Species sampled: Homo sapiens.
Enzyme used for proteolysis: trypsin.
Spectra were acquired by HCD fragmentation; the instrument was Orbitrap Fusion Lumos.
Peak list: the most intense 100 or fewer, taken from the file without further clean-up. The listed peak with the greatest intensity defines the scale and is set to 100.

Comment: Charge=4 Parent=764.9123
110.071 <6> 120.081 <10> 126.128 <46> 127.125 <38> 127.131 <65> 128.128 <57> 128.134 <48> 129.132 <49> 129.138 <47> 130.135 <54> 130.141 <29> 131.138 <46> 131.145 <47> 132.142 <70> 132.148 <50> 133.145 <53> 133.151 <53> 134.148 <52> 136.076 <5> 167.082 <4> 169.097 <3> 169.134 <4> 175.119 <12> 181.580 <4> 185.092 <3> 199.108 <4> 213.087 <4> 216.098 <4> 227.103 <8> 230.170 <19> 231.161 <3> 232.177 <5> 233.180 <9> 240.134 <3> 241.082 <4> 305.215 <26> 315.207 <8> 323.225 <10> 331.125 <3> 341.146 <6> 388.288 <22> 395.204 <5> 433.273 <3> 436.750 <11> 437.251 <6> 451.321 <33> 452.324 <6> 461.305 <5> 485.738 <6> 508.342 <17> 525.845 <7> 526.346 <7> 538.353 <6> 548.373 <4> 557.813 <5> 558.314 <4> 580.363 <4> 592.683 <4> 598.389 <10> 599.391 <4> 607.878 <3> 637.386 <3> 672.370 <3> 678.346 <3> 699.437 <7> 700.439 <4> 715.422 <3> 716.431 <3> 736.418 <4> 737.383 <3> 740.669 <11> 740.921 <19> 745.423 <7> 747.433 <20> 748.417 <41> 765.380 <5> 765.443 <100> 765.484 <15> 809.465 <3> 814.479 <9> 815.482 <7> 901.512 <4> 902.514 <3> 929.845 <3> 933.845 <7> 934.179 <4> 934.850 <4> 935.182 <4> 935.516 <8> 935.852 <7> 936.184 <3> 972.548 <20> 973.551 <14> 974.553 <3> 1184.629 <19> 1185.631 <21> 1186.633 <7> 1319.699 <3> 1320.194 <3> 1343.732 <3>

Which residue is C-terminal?
R = arginine.

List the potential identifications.
(tmtpro)-RVS(ph)QDLEVEK(tmtpro)PDASPTSLQLR (prob. 99%)

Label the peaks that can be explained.
126.128 reporter, 127.125 reporter, 127.131 reporter, 128.128 reporter, 128.134 reporter, 129.132 reporter, 129.138 reporter, 130.135 reporter, 130.141 reporter, 131.138 reporter, 131.145 reporter, 132.142 reporter, 132.148 reporter, 133.145 reporter, 133.151 reporter, 134.148 reporter, 175.119 y1, 231.161 b1++, 305.215 cleaved tag, 315.207 b3-H3PO4++, 436.750 b5-H3PO4++, 437.251 b5-H3PO4++ M+1, 485.738 b5++, 557.813 b7-H3PO4++, 558.314 b7-H3PO4++ M+1, 814.479 y7, 815.482 y7 M+1, 901.512 y8, 902.514 y8 M+1, 972.548 y9, 973.551 y9 M+1, 974.553 y9 M+2, 1184.629 y11, 1185.631 y11 M+1, 1186.633 y11 M+2